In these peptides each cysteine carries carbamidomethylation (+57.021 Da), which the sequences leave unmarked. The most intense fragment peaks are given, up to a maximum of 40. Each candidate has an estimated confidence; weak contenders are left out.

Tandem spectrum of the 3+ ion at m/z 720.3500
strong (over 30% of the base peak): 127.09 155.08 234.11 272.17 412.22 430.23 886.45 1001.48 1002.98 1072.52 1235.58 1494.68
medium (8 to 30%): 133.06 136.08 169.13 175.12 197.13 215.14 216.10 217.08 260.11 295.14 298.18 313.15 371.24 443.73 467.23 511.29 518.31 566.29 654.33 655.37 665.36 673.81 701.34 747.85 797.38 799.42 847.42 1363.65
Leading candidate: GPPSQVVMQYADSGSHFVPR
Probability: 99%
Calculated mass: 2158.0266 Da
Cleavages seen: 16 of 19
Protein match: Ataxin-1 (ATXN1, P54253)
Residues: 284-303
Observed mass: 2158.028 Da
Annotation:
ion	m/z
y1	175.12
y2	272.17
y3	371.24
y4	518.31
y5	655.37
y7	799.42
y8	886.45
y8++	443.73
y9	1001.48
y10	1072.52
y11	1235.58
y12	1363.65
y13	1494.68
y13++	747.85
y14++	797.38
y18++	1002.98
y19+++	701.34
b2	155.08
b5	467.23
b6	566.29
b7	665.36
y12-NH3++	673.81
a2	127.09
internal VP-CO	169.13
internal VP	197.13
internal SQ	216.10
internal MQ	260.11
internal PSQ-H2O	295.14
internal PSQ	313.15
internal PSQV	412.22
internal PSQVV	511.29
immonium Y	136.08

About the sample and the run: The sample derives from Homo sapiens. Fragmentation used: HCD.